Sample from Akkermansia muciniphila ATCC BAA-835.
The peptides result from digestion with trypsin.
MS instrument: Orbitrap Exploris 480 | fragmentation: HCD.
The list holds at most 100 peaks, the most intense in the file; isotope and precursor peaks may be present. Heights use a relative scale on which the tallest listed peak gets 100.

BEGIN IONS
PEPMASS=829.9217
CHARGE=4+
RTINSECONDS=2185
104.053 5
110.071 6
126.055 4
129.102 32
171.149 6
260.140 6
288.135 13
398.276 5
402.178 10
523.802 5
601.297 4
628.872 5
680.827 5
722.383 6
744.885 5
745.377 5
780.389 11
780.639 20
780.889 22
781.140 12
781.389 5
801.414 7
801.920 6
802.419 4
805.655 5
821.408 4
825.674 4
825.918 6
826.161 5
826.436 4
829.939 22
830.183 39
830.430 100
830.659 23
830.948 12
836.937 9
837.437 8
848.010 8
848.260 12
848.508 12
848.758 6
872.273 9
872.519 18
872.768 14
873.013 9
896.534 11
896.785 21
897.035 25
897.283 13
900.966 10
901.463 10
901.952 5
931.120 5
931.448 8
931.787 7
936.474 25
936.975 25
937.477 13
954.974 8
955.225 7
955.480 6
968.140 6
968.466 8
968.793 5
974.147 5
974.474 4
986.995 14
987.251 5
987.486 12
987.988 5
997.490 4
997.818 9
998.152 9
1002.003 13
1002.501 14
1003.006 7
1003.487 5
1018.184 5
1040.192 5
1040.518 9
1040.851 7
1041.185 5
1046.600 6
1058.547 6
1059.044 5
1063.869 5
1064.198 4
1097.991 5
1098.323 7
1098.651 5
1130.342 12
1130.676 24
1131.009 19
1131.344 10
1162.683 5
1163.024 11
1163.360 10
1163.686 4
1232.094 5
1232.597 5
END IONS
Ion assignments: y12++ at 680.83, y13++ at 744.89, y14++ at 801.41, y15++ at 836.94, y16++ at 900.97, y17++ at 936.47, y18++ at 1002.00, y19++ at 1058.55, y22+++ at 821.41, y25+++ at 931.12, y27+++ at 997.49, y28+++ at 1040.19, y28++++ at 780.39, b4 at 398.28, b11++ at 601.30, a2 at 171.15, p-NH3++++ at 825.67, MAQA internal at 402.18, M immonium at 104.05, y28++++ isotope at 780.64, y28++++ 2nd isotope at 780.89, y28++++ 3rd isotope at 781.14, y14++ isotope at 801.92, y14++ 2nd isotope at 802.42, p-NH3++++ isotope at 825.92, y15++ isotope at 837.44, y16++ isotope at 901.46, y25+++ isotope at 931.45, y25+++ 2nd isotope at 931.79, y17++ isotope at 936.98, y17++ 2nd isotope at 937.48, y27+++ isotope at 997.82, y27+++ 2nd isotope at 998.15, y18++ isotope at 1002.50, y18++ 2nd isotope at 1003.01, y28+++ isotope at 1040.52, y28+++ 2nd isotope at 1040.85, y28+++ 3rd isotope at 1041.19, y19++ isotope at 1059.04
Proposed peptides:
1) VVKAQTDLCNELMAQALKAQEEGRTEEVGR (0.99)
Mods: none
Precursor mass error: +0.8 ppm
Organism: Akkermansia muciniphila
Neutral mass: 3315.658 Da